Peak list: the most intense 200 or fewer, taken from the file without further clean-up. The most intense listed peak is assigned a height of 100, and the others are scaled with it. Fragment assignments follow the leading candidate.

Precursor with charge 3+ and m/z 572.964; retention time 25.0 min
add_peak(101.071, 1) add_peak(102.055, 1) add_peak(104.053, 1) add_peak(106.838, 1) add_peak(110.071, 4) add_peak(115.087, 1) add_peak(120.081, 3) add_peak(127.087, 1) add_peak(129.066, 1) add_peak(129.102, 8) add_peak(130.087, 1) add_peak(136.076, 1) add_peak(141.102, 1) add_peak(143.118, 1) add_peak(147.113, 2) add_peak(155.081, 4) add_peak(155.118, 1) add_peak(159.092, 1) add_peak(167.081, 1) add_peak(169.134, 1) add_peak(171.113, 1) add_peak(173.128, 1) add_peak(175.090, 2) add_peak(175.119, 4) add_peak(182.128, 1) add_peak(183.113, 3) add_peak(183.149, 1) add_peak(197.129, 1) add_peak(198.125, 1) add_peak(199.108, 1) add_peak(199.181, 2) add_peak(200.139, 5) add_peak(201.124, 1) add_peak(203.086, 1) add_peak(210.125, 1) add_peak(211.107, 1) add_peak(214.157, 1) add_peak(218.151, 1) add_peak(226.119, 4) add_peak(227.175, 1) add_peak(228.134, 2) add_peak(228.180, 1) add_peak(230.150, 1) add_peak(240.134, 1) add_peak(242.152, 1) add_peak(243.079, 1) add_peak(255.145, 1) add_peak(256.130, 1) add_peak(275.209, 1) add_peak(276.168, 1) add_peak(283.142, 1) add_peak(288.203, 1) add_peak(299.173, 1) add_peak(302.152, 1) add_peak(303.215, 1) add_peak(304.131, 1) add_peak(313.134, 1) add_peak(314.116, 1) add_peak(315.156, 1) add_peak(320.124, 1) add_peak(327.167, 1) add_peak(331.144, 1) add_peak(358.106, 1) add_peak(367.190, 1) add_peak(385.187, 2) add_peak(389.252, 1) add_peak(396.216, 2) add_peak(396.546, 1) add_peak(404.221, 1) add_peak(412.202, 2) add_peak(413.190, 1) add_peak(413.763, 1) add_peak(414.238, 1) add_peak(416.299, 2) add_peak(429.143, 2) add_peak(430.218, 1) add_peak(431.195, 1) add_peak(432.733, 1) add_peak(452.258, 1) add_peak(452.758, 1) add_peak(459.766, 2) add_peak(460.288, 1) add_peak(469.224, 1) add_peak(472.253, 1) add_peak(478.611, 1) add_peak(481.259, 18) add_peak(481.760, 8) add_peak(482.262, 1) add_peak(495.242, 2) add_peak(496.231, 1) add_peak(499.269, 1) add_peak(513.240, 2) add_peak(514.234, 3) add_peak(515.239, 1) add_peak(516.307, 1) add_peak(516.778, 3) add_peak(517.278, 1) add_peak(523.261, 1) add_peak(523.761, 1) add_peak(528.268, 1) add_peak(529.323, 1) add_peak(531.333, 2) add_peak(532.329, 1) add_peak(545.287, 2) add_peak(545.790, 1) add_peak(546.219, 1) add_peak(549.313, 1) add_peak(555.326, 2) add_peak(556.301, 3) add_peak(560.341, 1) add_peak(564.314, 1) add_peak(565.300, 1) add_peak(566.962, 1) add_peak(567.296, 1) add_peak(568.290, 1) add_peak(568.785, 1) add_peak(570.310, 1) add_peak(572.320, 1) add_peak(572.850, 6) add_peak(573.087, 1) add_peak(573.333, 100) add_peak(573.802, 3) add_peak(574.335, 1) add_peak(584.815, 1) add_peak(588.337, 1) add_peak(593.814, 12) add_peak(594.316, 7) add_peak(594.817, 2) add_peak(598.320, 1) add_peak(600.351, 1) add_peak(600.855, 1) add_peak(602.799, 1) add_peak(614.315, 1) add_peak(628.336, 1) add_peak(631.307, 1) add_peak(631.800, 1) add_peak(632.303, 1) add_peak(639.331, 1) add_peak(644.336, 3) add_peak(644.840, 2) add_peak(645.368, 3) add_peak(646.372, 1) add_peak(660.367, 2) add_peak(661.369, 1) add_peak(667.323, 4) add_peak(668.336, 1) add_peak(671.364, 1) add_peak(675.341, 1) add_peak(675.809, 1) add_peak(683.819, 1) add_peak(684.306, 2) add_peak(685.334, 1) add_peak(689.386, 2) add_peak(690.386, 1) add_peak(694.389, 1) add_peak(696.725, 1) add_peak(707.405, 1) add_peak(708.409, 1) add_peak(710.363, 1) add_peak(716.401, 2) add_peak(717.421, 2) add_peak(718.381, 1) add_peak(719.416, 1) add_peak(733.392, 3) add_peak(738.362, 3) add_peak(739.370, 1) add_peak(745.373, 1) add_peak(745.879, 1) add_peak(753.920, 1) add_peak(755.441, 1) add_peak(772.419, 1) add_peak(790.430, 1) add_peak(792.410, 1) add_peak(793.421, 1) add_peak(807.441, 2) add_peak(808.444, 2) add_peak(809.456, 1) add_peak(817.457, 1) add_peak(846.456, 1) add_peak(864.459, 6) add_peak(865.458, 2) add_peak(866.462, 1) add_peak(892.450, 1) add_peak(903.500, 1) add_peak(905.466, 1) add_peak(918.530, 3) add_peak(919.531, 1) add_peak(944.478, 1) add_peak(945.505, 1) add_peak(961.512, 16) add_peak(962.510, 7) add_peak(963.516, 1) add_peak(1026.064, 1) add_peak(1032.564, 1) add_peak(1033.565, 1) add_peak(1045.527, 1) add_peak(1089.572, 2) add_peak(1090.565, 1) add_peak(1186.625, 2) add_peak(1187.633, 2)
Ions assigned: 175.12 -> y1+ +R | 288.20 -> y2+ +I | 416.30 -> y3+ +K | 660.37 -> y5+ +ED | 807.44 -> y6+ +F | 404.22 -> y6++ | 864.46 -> y7+ +G | 432.73 -> y7++ | 961.51 -> y8+ +P | 481.26 -> y8++ | 516.78 -> y9++ +A | 1089.57 -> y10+ +G | 545.29 -> y10++ | 1186.63 -> y11+ +P | 593.81 -> y11++ | 644.34 -> y12++ +T | 745.37 -> y14++ +CV | 228.13 -> b2+ +QV | 331.14 -> b3+ +C | 685.33 -> b7+ | 846.46 -> y7-H2O+ | 944.48 -> y8-NH3+ | 472.25 -> y8-H2O++ | 584.82 -> y11-H2O++ | 210.13 -> b2-H2O+ | 211.11 -> b2-NH3+ | 313.13 -> b3-H2O+ | 314.12 -> b3-NH3+ | 412.20 -> b4-H2O+ | 413.19 -> b4-NH3+ | 514.23 -> b5-NH3+ | 667.32 -> b7-H2O+ | 738.36 -> b8-H2O+ | 101.07 -> a1+ | 200.14 -> a2+ | 566.96 -> precursor-H2O+++ | 127.09 -> internal PG-CO | 129.07 -> internal GA | 155.08 -> internal PG | 171.11 -> internal TP-CO | 173.13 -> internal VT-CO | 175.09 -> internal VC-CO | 183.11 -> internal VT-H2O | 199.11 -> internal TP | 201.12 -> internal VT | 203.09 -> internal VC | 226.12 -> internal PGA | 256.13 -> internal TPG | 283.14 -> internal GAPG | 302.15 -> internal VCV | 304.13 -> internal CVT | 327.17 -> internal TPGA | 431.20 -> internal PGFE | 546.22 -> internal PGFED | 102.06 -> E immonium | 120.08 -> F immonium | 481.76 -> y8++ iso1 | 482.26 -> y8++ iso2 | 515.24 -> b5-NH3+ iso1 | 517.28 -> y9++ iso1 | 545.79 -> y10++ iso1 | 567.30 -> precursor-H2O+++ iso1 | 594.32 -> y11++ iso1 | 594.82 -> y11++ iso2 | 644.84 -> y12++ iso1 | 661.37 -> y5+ iso1 | 739.37 -> b8-H2O+ iso1 | 745.88 -> y14++ iso1 | 808.44 -> y6+ iso1 | 865.46 -> y7+ iso1 | 866.46 -> y7+ iso2 | 962.51 -> y8+ iso1 | 963.52 -> y8+ iso2 | 1187.63 -> y11+ iso1
Best candidate: QVCVTPGAPGFEDKIR
Est. probability: 99%
Modifications: none | Molecular formula: C75H121N21O23S | Calculated mass: 1715.8665 Da | Explained intensity: 43% | Protein: Peptidase M42 family protein (Amuc_0867, B2UQG5) | Position in protein: 8-23 | Organism: Akkermansia muciniphila | Precursor neutral mass: 1715.870 Da | Order not shown by the fragments: Q1-V2, E12-D13

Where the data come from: Sampled organism(s): Akkermansia muciniphila ATCC BAA-835. Sample details: strain: MucT (ATCC BAA-835); material: cells; medium: basal medium; treatment: vehicle control; time: 12 h. enzyme=trypsin. Peptides were fragmented with HCD and the spectra were recorded on Orbitrap Exploris 480.